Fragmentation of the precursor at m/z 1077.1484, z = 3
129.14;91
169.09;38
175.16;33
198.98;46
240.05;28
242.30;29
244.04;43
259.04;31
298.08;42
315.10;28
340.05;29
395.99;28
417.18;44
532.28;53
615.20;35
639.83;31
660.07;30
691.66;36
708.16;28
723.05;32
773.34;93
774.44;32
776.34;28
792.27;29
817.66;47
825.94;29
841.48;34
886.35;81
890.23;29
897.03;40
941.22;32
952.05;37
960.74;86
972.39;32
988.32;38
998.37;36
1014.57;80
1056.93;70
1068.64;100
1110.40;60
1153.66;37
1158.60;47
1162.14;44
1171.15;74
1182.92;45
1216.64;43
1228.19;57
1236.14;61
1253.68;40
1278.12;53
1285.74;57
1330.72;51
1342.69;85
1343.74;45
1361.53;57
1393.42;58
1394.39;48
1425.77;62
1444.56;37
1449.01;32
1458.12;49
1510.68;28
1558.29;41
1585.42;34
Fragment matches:
175.16 y1 +R
417.18 y3 +QN
532.28 y4 +D
773.34 y6 +LQ
886.35 y7 +L
1014.57 y8 +K
1444.56 y11 +DEW
723.05 y11++
960.74 y15++
1068.64 y17++ +SQ
1228.19 y20++ +DGF
1342.69 y22++ +ND
1393.42 y23++ +T
1458.12 y24++ +E
972.39 y24+++
890.23 b8
1585.42 b14
660.07 b6 or y5
1285.74 y21++ or b22++
774.44 y6 13C
Proposed sequence: VSEETNDDGFSQEM[Oxidation]SLDEWKLLQDQNR (99%)
Modifications: oxidation on M14
Chemical formula: C134H205N37O54S
Theoretical neutral mass: 3228.4153 Da
Mass error: +2.5 ppm
Intensity explained: 37%
Precursor neutral mass: 3228.423 Da
Order not fixed by the main ion series: V1-E3, N6-D7, G9-F10, S11-Q12, E13-M14, S15-L16, D17-W19, L22-Q23, Q25-N26

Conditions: The origin of the sample is Xenopus laevis. The protease used was trypsin. Peptides were fragmented with HCD and the spectra were recorded on Orbitrap Fusion. Low-resolution MS/MS; allow 0.5 m/z on fragment masses.